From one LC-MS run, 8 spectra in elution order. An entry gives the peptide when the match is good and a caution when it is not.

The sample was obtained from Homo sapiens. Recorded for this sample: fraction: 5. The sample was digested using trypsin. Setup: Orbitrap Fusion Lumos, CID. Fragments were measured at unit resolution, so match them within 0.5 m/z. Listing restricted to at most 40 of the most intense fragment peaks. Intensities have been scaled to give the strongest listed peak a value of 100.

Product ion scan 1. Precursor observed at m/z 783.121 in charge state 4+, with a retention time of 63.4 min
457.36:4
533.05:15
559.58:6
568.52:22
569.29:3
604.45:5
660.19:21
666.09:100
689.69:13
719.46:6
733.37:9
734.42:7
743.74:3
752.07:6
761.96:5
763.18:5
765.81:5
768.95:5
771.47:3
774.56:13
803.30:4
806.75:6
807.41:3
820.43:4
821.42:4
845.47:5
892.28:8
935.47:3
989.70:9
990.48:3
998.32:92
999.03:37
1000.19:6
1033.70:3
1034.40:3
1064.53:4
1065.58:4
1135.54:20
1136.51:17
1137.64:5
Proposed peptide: (tmt)-QVFESDEAPDGNSYQDDQDDLK(tmt)R
Confidence in the match: 99%
Monoisotopic mass: 3128.4576 Da
Annotation: 998.32 y15^2, 666.09 y15^3, 1033.70 y16^2, 689.69 y16^3, 457.36 b2, 604.45 b3, 733.37 b4, 820.43 b5, 935.47 b6, 1064.53 b7, 533.05 b7^2, 1135.54 b8, 568.52 b8^2, 1136.51 b8 isotope

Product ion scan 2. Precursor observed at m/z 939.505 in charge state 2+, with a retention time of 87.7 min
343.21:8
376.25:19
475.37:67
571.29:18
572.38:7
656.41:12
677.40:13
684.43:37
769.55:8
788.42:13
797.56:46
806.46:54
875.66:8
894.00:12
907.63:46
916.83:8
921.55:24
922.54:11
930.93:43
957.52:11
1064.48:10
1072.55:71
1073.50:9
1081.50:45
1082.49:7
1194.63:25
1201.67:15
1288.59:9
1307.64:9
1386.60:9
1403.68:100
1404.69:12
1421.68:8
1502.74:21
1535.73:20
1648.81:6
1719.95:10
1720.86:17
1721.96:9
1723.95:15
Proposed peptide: (tmt)-LNNLIC(cam)DESDVK(tmt)
Confidence in the match: 99%
Monoisotopic mass: 1876.9970 Da
Annotation: 376.25 y1, 475.37 y2, 677.40 y4, 806.46 y5, 921.55 y6, 1081.50 y7, 1194.63 y8, 1307.64 y9, 1421.68 y10, 1535.73 y11, 343.21 b1, 571.29 b3, 684.43 b4, 797.56 b5, 957.52 b6, 1072.55 b7, 1201.67 b8, 1288.59 b9, 1403.68 b10, 1502.74 b11, 788.42 y5-18, 1064.48 y7-17, 1386.60 b10-17, 656.41 a4, 769.55 a5, 930.93 precursor-18^2, 922.54 y6 isotope, 1073.50 b7 isotope, 1082.49 y7 isotope

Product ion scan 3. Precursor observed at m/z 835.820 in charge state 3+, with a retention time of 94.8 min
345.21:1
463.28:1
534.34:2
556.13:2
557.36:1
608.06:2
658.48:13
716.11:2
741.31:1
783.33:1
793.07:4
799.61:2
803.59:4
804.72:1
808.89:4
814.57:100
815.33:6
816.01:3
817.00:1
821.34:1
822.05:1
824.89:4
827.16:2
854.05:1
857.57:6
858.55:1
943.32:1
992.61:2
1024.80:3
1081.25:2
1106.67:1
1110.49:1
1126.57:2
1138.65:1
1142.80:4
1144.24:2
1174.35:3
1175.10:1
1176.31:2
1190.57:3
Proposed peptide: (tmt)-DIVIEM(ox)EDTK(tmt)PLLASK(tmt)
Confidence in the match: 99%
Monoisotopic mass: 2504.4380 Da
Annotation: 857.57 y6, 608.06 y7^2, 658.48 y8^2, 1024.80 y14^2, 1190.57 b8, 824.89 b10^2, 816.01 b10-18^2, 858.55 y6 isotope

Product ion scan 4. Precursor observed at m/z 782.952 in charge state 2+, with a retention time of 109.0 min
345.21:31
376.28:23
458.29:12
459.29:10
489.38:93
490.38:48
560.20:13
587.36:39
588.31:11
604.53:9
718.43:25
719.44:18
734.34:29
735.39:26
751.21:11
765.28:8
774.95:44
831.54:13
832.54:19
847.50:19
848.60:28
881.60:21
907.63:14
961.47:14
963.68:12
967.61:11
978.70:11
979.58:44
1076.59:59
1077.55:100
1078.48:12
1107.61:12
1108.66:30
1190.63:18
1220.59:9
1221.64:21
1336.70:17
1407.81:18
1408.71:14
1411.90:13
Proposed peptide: (tmt)-DIEFLNDIK(tmt)
Confidence in the match: 99%
Monoisotopic mass: 1563.8914 Da
Annotation: 376.28 y1, 489.38 y2, 604.53 y3, 718.43 y4, 831.54 y5, 978.70 y6, 1107.61 y7, 1220.59 y8, 345.21 b1, 458.29 b2, 587.36 b3, 734.34 b4, 847.50 b5, 961.47 b6, 1076.59 b7, 588.31 b3 isotope

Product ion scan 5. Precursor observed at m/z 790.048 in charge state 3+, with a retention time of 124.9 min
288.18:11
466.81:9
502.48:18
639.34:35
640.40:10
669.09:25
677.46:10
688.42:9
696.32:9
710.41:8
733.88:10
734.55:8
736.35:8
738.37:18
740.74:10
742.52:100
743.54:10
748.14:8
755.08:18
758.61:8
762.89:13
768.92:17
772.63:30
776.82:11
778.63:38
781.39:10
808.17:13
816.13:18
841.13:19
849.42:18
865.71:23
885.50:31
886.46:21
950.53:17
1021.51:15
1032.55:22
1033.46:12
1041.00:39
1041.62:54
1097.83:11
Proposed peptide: (tmt)-DYLDLTASNNFFVDDYAR
Confidence in the match: 90%
Monoisotopic mass: 2367.1222 Da
Annotation: 639.34 y5, 738.37 y6, 885.50 y7, 1032.55 y8, 736.35 b4, 849.42 b5, 950.53 b6, 1021.51 b7, 669.09 b10^2, 742.52 b11^2, 816.13 b12^2, 1097.83 b17^2, 640.40 y5 isotope, 886.46 y7 isotope, 1033.46 y8 isotope

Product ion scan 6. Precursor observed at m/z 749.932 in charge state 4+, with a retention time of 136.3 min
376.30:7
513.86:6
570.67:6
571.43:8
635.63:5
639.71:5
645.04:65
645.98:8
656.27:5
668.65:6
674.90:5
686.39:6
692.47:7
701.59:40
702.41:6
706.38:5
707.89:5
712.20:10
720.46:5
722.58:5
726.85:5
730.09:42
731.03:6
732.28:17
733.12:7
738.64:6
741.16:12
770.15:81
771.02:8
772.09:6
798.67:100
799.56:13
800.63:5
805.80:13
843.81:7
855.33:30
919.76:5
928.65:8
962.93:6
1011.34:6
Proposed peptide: (tmt)-ANLQELDQFLGPYPYATLK(tmt)K(tmt)
Confidence in the match: 90%
Monoisotopic mass: 2995.6991 Da
Annotation: 376.30 y1, 770.15 y9^2, 798.67 y10^2, 855.33 y11^2, 928.65 y12^2, 645.04 b9^2, 701.59 b10^2, 730.09 b11^2, 732.28 y15-18^3

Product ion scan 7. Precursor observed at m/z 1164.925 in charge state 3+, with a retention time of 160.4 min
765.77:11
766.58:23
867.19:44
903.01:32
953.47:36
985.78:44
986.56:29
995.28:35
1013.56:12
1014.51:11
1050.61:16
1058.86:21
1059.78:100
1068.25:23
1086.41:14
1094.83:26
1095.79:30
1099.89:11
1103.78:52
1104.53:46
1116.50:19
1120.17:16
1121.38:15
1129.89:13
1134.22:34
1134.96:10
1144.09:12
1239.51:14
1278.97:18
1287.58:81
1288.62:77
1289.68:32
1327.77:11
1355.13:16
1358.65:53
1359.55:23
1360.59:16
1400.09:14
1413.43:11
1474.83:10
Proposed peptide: (tmt)-ALALGASTVMM(ox)GSLLAATTEAPGEYFFSDGIR
Confidence in the match: 30%
Other contenders: (tmt)-ALALGASTVM(ox)MGSLLAATTEAPGEYFFSDGIR (30%)
Localization is not certain.
Annotation for the first candidate: 1287.58 y11, 1358.65 y12, 1013.56 b9, 867.19 b16^2, 953.47 b18^2, 1068.25 b20^2, 1103.78 b21^2, 1400.09 b26^2, 1116.50 y9-17, 1094.83 b21-18^2, 1288.62 y11 isotope, 1359.55 y12 isotope

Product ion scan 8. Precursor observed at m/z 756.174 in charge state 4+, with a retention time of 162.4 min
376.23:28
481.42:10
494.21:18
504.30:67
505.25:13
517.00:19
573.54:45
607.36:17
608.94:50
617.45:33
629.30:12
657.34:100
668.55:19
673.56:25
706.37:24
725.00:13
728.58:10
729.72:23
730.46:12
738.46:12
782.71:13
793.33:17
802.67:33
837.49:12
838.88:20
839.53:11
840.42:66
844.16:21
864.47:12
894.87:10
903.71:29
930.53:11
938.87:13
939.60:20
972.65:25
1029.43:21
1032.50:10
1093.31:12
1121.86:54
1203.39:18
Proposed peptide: (tmt)-MFVVTGPALAEIDLQELQGYLQK(tmt)
Confidence in the match: 99%
Monoisotopic mass: 3020.6662 Da
Annotation: 376.23 y1, 504.30 y2, 617.45 y3, 837.49 y5, 668.55 y9^2, 725.00 y10^2, 782.71 y11^2, 838.88 y12^2, 903.71 y13^2, 938.87 y14^2, 607.36 b3, 706.37 b4, 864.47 b6, 481.42 b7^2, 1032.50 b8, 573.54 b9^2, 608.94 b10^2, 673.56 b11^2, 844.16 b14^2, 972.65 b16^2, 1093.31 b18^2, 1121.86 b19^2, 1203.39 b20^2, 505.25 y2 isotope